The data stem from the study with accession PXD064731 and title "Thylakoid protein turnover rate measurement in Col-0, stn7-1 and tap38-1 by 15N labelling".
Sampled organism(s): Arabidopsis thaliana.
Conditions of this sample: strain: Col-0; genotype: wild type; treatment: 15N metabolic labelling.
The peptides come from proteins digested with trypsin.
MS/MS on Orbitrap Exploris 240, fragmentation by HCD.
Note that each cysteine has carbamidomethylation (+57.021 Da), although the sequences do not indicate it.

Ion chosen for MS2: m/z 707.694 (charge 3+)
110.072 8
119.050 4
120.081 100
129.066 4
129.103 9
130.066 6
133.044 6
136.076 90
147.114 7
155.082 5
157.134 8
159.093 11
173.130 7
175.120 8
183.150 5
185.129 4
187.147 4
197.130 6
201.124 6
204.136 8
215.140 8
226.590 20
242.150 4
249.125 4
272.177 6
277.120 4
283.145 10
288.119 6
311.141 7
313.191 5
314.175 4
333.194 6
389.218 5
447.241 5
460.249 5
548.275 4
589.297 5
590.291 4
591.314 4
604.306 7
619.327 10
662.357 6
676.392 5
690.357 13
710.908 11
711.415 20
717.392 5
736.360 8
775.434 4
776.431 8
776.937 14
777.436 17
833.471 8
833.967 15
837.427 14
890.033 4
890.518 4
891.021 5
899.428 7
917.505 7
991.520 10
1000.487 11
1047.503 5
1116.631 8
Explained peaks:
- 147.114: y1 +K
- 333.194: y2 +W
- 447.241: y3 +N
- 548.275: y4 +T
- 619.327: y5 +A
- 690.357: y6 +A
- 837.427: y7 +F
- 1000.487: y8 +Y
- 591.314: b6
- 662.357: b7 +A
- 775.434: b8 +L
- 129.103: y1-H2O
- 173.130: int. SL-CO
- 201.124: int. SL
- 242.150: int. GIA
- 283.145: int. YF-CO
- 311.141: int. YF
- 120.081: immonium F
- 133.044: immonium C(cam)
- 136.076: immonium Y
- 159.093: immonium W
Likeliest peptide: YGSLGIALSCVYFAATNWK
Conf.: very high
Elemental formula: C99H145N23O27S | Calculated monoisotopic mass: 2120.0401 Da | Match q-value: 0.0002 | Measured neutral mass: 2120.060 Da | Stretches of unproven order: Y1-I6, S9-V11
Likely also present: LAEIKHSRLAMVAMLIFYFEAGQGK, 4+, precursor 706.64. Ions: b2 185.129, y2 204.136, y4 389.218, y5 460.249, y6 589.297, y7 736.360, y8 899.428